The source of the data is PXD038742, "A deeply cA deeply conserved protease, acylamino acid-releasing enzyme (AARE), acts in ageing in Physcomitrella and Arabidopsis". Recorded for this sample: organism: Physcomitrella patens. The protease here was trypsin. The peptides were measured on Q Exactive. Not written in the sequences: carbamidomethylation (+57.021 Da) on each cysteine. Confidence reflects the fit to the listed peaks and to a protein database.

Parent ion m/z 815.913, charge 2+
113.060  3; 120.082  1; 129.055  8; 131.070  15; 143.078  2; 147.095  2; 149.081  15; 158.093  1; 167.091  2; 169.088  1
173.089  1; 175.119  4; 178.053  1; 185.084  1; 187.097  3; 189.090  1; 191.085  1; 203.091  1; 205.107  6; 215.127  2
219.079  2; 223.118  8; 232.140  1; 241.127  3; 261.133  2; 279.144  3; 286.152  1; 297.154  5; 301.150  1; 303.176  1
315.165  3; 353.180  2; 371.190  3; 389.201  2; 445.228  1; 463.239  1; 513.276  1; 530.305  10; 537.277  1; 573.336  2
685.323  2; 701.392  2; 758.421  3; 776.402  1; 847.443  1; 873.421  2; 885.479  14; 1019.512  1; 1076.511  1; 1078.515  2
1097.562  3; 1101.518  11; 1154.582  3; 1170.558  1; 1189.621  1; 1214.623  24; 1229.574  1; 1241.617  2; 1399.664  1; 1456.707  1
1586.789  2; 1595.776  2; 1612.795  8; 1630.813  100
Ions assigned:
175.119  y1 +R
232.140  y2 +G
303.176  y3 +A
530.305  y5 +QV
758.421  y7 +LD
1214.623  y11
1101.518  b10
1229.574  b11 +Q
1456.707  b14 +VAG
158.093  y1-NH3
286.152  y3-NH3
513.276  y5-NH3
1630.813  precursor
First choice: ITSDGQRDLDQVAGR - confident, 99%
Chemical formula: C65H111N23O26; Backbone bonds with an ion: 7 of 14; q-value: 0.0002; Precursor neutral mass: 1629.811 Da; Order taken from the database: I1-D4, G5-D8, L9-D10